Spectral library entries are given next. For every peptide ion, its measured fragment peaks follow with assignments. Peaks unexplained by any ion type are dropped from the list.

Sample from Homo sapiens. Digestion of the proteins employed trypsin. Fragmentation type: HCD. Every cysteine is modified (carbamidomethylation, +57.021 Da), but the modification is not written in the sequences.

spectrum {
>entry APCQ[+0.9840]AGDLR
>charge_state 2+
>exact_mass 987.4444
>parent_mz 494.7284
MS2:
- 141.102[24] a2
- 158.093[2] y1-17
- 169.097[17] b2
- 175.119[9] y1
- 270.193[1] y2-18
- 271.175[3] y2-17
- 288.203[100] y2
- 290.080[4] int(CQ[+0.9840])
- 361.117[1] int(CQ[+0.9840]A)
- 387.132[9] int(PCQ[+0.9840])
- 402.170[1] y7-17^2
- 403.230[3] y3
- 410.683[1] y7^2
- 430.174[1] a4
- 450.698[5] y8-17^2
- 458.169[6] b4
- 459.211[51] y8^2
- 501.211[2] a5
- 529.207[2] b5
- 531.288[33] y5
- 630.218[11] int(PCQ[+0.9840]AGD)
- 642.321[8] y6-18
- 701.255[9] b7
- 803.338[3] y7-17
- 820.360[59] y7
- 917.414[5] y8
}
Chance of being right: 99%

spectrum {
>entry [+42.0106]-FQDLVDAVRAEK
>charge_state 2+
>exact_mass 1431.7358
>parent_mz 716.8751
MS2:
- 120.080[18] Imm-F
- 147.113[12] y1
- 162.091[96] a1
- 244.094[10] int(QD)
- 290.151[24] a2
- 300.134[17] b2-18
- 318.146[29] b2
- 415.165[9] b3-18
- 416.149[9] b3-17
- 433.172[82] b3
- 546.257[24] b4
- 602.369[9] y5
- 622.342[7] y11^2
- 673.398[22] y6
- 707.869[32] p-18^2
- 788.426[64] y7
- 887.496[71] y8
- 1000.578[32] y9
- 1115.604[100] y10
}
Chance of being right: 99%